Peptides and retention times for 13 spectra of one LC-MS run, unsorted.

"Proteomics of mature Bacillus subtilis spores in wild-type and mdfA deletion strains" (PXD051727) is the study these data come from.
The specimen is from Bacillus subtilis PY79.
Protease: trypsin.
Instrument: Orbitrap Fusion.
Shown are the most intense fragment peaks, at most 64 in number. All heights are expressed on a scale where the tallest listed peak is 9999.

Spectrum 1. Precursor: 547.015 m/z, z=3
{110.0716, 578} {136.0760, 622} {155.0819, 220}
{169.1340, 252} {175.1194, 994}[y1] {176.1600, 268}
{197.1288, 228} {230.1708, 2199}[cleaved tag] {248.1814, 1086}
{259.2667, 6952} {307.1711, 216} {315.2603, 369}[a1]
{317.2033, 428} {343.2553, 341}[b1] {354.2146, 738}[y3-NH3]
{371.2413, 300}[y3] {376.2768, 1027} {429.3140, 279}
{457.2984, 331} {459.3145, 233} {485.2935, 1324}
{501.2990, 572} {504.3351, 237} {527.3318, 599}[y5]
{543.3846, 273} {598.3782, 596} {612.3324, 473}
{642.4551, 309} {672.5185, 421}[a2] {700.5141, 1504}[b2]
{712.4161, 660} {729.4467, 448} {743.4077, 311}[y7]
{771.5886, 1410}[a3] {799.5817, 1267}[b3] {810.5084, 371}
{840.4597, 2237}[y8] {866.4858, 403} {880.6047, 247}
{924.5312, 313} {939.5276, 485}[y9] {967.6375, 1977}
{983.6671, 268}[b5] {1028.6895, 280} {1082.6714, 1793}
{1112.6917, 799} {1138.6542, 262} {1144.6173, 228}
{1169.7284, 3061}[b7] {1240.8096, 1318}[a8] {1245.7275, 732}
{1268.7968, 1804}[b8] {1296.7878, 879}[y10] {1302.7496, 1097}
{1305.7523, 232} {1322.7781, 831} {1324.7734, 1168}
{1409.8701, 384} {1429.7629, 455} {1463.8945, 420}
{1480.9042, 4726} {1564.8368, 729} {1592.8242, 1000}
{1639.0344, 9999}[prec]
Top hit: (tmt)-IK(tmt)VPSEGVPVR
Confidence: very strong
Alternatives: none found
Elution time: 49.5 minutes

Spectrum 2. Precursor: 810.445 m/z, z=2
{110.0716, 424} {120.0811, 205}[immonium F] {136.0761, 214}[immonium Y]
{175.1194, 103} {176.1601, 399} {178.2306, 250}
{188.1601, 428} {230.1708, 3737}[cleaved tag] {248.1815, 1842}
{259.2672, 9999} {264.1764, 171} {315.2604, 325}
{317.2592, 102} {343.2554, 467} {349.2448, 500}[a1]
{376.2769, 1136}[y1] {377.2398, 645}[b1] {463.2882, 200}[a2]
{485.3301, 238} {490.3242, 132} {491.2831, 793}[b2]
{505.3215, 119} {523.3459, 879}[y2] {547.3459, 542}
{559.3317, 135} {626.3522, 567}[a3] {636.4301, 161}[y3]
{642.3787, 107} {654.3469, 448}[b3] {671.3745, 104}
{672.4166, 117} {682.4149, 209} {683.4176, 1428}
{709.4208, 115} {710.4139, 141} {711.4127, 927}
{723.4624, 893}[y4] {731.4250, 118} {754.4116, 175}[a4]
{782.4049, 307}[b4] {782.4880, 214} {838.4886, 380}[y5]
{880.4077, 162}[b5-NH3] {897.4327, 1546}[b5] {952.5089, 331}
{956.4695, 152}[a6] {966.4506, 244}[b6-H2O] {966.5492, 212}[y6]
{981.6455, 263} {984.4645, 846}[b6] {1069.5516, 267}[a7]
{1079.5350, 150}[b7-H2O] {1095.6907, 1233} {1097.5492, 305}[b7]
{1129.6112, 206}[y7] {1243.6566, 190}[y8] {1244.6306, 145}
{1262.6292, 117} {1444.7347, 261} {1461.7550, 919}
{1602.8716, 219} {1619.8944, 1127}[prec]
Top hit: (tmt)-FNYQDSIFK(tmt)
Confidence: very strong
Alternatives: none found
Elution time: 71.5 minutes

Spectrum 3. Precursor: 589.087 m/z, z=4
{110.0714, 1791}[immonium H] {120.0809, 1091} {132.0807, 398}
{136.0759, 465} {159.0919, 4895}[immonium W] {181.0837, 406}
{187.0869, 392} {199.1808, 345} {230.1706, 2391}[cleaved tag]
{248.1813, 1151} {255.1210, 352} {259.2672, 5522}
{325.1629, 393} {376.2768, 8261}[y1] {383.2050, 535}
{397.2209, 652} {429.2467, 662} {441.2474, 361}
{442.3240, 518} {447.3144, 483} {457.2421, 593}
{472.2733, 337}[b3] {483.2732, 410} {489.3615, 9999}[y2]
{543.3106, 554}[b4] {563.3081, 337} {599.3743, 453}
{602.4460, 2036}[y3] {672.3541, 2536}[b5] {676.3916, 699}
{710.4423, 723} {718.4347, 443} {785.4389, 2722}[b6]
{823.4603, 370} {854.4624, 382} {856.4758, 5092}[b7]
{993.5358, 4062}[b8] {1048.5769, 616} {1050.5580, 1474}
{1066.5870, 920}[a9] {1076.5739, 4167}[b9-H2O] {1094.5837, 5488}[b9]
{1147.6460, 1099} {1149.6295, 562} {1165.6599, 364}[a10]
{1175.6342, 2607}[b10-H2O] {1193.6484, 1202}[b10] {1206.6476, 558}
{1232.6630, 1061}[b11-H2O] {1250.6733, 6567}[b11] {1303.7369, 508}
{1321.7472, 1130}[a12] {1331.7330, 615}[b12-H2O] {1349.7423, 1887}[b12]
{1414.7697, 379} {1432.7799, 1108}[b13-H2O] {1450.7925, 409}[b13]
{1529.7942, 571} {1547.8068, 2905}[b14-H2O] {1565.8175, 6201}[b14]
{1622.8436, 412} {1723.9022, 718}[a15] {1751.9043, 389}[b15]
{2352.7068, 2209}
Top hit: (tmt)-GNAAEIAHTVGVTDWLIK(tmt)
Confidence: very strong
Alternatives: none found
Elution time: 86.4 minutes

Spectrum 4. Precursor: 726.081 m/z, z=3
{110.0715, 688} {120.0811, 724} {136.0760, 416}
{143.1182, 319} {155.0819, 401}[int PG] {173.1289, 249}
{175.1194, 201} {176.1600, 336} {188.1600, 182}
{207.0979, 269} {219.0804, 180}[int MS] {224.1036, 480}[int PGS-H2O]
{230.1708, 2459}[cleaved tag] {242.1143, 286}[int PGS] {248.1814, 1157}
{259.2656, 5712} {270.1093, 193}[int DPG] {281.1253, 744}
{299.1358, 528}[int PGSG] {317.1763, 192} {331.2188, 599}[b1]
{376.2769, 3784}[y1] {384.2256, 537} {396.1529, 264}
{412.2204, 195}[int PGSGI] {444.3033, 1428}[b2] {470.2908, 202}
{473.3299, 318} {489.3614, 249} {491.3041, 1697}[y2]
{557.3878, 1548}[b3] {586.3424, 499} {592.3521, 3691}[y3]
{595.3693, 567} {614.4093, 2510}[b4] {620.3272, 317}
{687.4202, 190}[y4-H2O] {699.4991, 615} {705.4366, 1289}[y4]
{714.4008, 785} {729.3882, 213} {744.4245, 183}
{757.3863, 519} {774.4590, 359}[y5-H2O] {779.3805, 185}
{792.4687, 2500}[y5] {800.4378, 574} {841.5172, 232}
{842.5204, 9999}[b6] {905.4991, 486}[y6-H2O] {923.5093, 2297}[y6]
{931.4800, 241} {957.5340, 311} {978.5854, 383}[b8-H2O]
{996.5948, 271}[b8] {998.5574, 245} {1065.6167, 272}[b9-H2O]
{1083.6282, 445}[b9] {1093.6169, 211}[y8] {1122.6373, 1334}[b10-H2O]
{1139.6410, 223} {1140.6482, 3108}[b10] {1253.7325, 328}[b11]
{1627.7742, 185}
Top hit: (tmt)-TIIGIDPGSGIMSLTDK(tmt)
Confidence: very strong
Alternatives: none found
Elution time: 93.9 minutes

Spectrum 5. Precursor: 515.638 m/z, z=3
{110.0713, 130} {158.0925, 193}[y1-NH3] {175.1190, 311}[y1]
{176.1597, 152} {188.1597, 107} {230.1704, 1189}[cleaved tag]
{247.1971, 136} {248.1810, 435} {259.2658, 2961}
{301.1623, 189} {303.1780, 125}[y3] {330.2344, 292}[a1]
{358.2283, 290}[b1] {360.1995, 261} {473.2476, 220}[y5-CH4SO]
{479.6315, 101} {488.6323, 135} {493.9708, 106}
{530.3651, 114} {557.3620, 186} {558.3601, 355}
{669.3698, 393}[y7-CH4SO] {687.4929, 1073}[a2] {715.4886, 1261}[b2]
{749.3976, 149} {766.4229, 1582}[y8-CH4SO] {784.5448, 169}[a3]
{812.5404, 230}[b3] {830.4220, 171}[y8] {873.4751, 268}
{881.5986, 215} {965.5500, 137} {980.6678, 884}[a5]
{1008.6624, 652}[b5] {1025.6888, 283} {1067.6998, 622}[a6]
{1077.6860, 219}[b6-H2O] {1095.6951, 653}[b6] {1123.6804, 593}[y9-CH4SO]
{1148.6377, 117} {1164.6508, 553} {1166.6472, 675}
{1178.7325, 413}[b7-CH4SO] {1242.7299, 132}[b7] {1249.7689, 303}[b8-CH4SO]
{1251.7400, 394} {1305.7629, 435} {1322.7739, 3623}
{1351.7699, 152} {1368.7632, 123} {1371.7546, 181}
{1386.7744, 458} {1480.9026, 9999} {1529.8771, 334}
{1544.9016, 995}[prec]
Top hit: (tmt)-QK(tmt)PPVSM(ox)AGR
Confidence: very strong
Alternatives: none found
Elution time: 21.6 minutes

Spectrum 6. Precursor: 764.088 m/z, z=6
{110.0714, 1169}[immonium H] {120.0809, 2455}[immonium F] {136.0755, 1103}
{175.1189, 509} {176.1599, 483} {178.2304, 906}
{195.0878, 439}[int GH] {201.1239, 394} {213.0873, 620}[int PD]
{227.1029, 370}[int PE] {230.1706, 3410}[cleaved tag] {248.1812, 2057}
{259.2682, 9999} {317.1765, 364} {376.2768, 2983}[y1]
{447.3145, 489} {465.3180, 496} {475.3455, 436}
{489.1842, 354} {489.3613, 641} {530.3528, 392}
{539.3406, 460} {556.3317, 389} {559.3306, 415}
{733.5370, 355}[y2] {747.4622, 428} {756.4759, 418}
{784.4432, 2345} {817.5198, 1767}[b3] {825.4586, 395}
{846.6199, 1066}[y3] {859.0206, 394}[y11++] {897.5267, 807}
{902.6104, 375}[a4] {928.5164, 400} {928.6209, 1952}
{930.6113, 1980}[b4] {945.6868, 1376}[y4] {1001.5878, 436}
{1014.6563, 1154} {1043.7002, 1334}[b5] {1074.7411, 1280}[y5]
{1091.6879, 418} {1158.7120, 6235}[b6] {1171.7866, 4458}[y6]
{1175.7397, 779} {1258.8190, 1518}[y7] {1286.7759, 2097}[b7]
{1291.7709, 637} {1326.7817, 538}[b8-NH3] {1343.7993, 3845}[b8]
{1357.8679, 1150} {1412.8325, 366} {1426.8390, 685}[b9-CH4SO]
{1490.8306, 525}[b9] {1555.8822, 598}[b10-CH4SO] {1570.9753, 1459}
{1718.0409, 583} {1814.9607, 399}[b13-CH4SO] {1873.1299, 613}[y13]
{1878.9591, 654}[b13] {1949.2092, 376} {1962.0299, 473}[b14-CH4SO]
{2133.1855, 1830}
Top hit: (tmt)-TK(tmt)EILDQGM(ox)ESDGFIFNLGHGVFPDVSPEVLK(tmt)K(tmt)
Confidence: very strong
Alternatives: none found
Elution time: 101.7 minutes

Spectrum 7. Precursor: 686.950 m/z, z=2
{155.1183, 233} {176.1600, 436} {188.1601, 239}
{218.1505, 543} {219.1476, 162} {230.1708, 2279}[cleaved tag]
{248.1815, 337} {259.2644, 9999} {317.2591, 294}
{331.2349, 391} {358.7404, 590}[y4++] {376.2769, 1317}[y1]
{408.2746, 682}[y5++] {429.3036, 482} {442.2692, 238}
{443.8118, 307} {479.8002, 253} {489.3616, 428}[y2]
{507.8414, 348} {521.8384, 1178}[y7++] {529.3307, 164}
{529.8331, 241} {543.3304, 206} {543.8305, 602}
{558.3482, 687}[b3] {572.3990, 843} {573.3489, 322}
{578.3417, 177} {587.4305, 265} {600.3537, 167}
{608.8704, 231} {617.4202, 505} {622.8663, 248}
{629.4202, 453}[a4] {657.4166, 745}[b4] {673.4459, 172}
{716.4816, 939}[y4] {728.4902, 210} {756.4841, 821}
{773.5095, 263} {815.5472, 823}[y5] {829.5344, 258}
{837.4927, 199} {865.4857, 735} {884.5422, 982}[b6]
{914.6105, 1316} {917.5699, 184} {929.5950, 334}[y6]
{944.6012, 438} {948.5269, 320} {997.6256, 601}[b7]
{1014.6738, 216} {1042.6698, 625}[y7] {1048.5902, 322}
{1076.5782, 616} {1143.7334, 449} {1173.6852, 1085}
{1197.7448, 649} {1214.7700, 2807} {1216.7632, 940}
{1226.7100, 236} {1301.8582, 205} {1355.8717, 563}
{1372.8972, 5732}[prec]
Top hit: (tmt)-TLNVNILK(tmt)
Confidence: very strong
Alternatives: none found
Elution time: 44.9 minutes

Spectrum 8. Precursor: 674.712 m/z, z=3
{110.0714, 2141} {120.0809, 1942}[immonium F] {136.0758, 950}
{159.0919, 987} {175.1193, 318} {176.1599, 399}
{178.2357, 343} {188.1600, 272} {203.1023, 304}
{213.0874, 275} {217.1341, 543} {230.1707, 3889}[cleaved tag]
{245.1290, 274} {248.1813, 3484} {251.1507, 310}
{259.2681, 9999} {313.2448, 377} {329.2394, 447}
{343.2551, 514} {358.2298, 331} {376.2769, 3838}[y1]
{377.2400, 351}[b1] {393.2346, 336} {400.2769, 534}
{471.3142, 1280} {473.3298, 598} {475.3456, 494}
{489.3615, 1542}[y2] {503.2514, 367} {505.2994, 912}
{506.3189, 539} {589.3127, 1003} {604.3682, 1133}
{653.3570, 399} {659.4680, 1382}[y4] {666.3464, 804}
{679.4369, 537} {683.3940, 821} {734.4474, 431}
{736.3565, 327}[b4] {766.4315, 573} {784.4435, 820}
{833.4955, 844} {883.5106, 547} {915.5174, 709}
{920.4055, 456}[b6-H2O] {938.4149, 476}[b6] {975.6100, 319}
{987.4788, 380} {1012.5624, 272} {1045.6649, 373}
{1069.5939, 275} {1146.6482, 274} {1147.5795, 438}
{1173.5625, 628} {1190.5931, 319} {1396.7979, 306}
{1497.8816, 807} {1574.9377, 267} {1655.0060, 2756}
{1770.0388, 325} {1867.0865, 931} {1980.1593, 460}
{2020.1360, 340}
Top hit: (tmt)-FPDM(ox)DSIGAAIGILK(tmt)
Confidence: strong
Alternatives: none found
Elution time: 94.8 minutes

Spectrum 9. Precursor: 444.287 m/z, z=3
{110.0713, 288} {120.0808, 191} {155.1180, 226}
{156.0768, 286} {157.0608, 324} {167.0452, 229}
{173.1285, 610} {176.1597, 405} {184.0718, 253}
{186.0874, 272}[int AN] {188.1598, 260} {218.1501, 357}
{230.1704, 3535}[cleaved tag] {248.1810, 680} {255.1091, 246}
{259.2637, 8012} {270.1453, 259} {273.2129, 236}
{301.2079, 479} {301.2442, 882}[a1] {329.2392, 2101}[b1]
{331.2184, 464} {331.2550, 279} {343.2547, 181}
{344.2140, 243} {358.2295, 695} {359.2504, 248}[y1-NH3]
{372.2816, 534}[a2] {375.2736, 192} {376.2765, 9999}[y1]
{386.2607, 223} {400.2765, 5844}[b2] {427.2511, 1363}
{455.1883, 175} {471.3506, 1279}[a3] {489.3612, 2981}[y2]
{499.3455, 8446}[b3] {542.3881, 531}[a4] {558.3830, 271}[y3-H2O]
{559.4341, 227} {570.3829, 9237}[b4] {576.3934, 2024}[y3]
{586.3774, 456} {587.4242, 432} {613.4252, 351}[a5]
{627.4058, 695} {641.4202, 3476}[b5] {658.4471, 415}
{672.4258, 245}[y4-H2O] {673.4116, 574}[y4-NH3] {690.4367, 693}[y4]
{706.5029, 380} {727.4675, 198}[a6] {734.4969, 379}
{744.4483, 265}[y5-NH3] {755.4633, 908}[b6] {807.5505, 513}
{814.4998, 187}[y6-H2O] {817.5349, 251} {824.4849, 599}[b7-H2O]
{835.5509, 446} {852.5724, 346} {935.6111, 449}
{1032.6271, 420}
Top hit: (tmt)-VAVAANSLK(tmt)
Confidence: very strong
Alternatives: none found
Elution time: 48.0 minutes

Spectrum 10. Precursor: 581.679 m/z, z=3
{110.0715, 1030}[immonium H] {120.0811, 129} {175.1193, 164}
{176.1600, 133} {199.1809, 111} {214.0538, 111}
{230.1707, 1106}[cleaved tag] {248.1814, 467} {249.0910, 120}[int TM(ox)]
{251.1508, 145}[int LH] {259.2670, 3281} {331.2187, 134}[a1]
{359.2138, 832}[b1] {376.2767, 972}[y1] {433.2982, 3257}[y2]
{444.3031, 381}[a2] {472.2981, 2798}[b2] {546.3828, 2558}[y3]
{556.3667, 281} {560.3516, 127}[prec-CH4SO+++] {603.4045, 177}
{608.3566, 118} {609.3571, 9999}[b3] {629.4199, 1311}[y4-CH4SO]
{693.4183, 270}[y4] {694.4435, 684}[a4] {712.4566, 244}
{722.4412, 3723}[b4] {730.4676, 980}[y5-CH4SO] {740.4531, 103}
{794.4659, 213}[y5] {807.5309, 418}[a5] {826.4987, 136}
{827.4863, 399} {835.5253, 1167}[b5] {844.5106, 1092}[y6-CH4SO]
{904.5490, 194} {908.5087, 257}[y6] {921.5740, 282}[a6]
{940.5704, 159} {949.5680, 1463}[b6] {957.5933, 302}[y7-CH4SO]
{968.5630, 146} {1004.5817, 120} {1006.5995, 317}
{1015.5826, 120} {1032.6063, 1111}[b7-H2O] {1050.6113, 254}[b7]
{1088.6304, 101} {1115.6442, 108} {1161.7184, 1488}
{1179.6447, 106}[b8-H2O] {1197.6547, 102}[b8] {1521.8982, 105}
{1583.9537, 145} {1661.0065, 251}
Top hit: (tmt)-ELHLLNTM(ox)LGK(tmt)
Confidence: very strong
Alternatives: none found
Elution time: 63.0 minutes

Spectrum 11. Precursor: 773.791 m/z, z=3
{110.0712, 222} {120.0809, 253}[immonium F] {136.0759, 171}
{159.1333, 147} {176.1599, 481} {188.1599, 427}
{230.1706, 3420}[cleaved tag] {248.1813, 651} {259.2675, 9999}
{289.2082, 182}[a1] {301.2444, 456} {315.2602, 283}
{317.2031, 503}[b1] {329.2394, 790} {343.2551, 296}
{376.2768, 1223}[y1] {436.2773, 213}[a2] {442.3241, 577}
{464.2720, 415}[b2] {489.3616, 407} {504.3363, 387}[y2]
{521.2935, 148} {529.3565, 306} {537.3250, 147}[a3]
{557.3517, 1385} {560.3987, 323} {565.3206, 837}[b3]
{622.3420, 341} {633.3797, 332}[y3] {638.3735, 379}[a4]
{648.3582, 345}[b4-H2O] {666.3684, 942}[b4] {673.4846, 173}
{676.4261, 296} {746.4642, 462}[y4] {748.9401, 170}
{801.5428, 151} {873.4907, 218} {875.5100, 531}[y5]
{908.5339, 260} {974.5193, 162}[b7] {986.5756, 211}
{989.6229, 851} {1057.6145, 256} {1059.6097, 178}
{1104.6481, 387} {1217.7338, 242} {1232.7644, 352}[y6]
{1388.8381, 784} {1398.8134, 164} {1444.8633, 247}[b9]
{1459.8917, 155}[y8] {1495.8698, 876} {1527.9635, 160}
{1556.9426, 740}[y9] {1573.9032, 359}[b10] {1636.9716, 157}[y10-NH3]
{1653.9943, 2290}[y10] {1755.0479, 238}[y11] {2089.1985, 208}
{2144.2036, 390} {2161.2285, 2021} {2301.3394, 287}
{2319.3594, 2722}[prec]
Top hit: (tmt)-SFTTPPNLK(tmt)ELEQK(tmt)
Confidence: very strong
Alternatives: none found
Elution time: 69.0 minutes

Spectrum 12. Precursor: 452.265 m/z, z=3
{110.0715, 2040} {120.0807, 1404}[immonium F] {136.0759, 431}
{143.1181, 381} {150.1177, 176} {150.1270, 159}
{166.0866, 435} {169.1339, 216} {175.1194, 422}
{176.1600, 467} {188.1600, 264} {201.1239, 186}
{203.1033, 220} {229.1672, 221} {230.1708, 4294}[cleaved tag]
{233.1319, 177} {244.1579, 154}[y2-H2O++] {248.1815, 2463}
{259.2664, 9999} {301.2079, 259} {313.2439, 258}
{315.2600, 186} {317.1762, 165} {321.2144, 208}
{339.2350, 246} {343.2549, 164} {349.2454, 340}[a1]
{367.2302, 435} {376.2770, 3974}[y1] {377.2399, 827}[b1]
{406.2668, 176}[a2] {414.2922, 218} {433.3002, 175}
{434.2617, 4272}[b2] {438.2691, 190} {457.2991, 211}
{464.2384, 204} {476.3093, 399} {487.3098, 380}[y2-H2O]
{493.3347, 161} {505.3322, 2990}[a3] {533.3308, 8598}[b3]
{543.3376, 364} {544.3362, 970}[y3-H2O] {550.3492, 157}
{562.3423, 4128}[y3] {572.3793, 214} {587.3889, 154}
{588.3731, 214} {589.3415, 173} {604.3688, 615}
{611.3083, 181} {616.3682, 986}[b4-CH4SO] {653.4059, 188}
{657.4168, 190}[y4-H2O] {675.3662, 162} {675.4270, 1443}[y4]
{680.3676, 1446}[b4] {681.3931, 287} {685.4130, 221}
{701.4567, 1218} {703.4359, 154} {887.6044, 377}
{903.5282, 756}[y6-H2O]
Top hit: (tmt)-FGVM(ox)LGEK(tmt)
Confidence: very strong
Alternatives: none found
Elution time: 60.4 minutes

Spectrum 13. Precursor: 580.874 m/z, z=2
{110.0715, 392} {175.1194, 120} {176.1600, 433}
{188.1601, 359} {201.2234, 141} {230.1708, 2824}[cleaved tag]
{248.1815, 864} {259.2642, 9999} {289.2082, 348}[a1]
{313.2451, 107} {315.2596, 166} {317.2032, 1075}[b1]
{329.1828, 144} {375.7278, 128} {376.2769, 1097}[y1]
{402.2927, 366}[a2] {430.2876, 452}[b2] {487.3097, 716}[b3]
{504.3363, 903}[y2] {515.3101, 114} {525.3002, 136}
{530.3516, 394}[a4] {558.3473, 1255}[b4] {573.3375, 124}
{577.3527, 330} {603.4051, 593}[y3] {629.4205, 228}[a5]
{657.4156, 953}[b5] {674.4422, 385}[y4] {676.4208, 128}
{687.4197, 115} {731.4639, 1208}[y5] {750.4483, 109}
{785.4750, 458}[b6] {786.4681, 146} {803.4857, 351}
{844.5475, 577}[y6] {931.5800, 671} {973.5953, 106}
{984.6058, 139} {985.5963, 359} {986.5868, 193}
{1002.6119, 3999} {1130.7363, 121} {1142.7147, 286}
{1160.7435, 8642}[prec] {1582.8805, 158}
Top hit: (tmt)-SIGAVQK(tmt)
Confidence: very strong
Alternatives: none found
Elution time: 36.1 minutes